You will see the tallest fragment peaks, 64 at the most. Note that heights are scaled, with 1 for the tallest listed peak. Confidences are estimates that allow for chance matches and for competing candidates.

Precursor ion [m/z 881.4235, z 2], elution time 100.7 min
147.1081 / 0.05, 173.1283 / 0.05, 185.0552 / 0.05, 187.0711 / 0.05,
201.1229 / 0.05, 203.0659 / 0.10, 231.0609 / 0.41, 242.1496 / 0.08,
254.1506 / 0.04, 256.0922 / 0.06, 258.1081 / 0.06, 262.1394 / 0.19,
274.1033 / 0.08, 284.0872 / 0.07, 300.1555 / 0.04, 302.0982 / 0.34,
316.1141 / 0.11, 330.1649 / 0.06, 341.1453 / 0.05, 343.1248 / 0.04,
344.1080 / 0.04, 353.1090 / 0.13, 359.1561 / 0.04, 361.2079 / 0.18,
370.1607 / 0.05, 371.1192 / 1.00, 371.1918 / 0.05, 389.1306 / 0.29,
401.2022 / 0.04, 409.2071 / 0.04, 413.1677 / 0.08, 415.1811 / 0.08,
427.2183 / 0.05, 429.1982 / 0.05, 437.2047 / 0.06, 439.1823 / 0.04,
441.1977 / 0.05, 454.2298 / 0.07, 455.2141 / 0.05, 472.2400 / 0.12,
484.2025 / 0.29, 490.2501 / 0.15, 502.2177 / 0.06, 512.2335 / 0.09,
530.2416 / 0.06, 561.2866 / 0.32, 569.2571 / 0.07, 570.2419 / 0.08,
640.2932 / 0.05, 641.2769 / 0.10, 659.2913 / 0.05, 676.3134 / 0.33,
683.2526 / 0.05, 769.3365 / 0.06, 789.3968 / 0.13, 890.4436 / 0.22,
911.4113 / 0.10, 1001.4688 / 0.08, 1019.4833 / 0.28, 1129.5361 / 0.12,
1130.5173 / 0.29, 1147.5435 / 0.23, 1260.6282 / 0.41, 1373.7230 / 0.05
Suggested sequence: DDASIIQETIDAEVDK [firm, 99%]
Theoretical neutral mass: 1760.8316 Da | Precursor error: +0.5 ppm | Intensity explained: 81% | Bond coverage: 13 of 15 | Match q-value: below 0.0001 | Measured neutral mass: 1760.832 Da | Order taken from the database: D15-K16
Peak assignments:
147.1081 / 0.05 = ?, 173.1283 / 0.05 = int SI-CO, 185.0552 / 0.05 = ?, 187.0711 / 0.05 = int DA,
201.1229 / 0.05 = int SI, 203.0659 / 0.10 = a2, 231.0609 / 0.41 = b2, 242.1496 / 0.08 = int IQ,
254.1506 / 0.04 = ?, 256.0922 / 0.06 = ?, 258.1081 / 0.06 = int QE, 262.1394 / 0.19 = y2,
274.1033 / 0.08 = a3, 284.0872 / 0.07 = b3-H2O, 300.1555 / 0.04 = int IDA, 302.0982 / 0.34 = b3,
316.1141 / 0.11 = int DAE, 330.1649 / 0.06 = int TID, 341.1453 / 0.05 = int QET-H2O, 343.1248 / 0.04 = ?,
344.1080 / 0.04 = ?, 353.1090 / 0.13 = ?, 359.1561 / 0.04 = int QET, 361.2079 / 0.18 = y3,
370.1607 / 0.05 = ?, 371.1192 / 1.00 = b4-H2O, 371.1918 / 0.05 = int IQE, 389.1306 / 0.29 = b4,
401.2022 / 0.04 = int TIDA, 409.2071 / 0.04 = ?, 413.1677 / 0.08 = ?, 415.1811 / 0.08 = int DAEV,
427.2183 / 0.05 = ?, 429.1982 / 0.05 = int IDAE, 437.2047 / 0.06 = ?, 439.1823 / 0.04 = ?,
441.1977 / 0.05 = ?, 454.2298 / 0.07 = ?, 455.2141 / 0.05 = ?, 472.2400 / 0.12 = y4-H2O,
484.2025 / 0.29 = b5-H2O, 490.2501 / 0.15 = y4, 502.2177 / 0.06 = b5, 512.2335 / 0.09 = ?,
530.2416 / 0.06 = ?, 561.2866 / 0.32 = y5, 569.2571 / 0.07 = ?, 570.2419 / 0.08 = ?,
640.2932 / 0.05 = ?, 641.2769 / 0.10 = ?, 659.2913 / 0.05 = y6-NH3, 676.3134 / 0.33 = y6,
683.2526 / 0.05 = ?, 769.3365 / 0.06 = ?, 789.3968 / 0.13 = y7, 890.4436 / 0.22 = y8,
911.4113 / 0.10 = ?, 1001.4688 / 0.08 = y9-H2O, 1019.4833 / 0.28 = y9, 1129.5361 / 0.12 = y10-H2O,
1130.5173 / 0.29 = y10-NH3, 1147.5435 / 0.23 = y10, 1260.6282 / 0.41 = y11, 1373.7230 / 0.05 = y12

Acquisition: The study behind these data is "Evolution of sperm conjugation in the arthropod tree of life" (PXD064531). Conditions of this sample: organism: Cuerna striata; material: spermatostyles (pooled from several males); extract: SDS-PAGE gel slice, in-gel tryptic digest; fraction: gel slice 2. Digestion protease: trypsin. Mass spectrometer used: Orbitrap Fusion Lumos.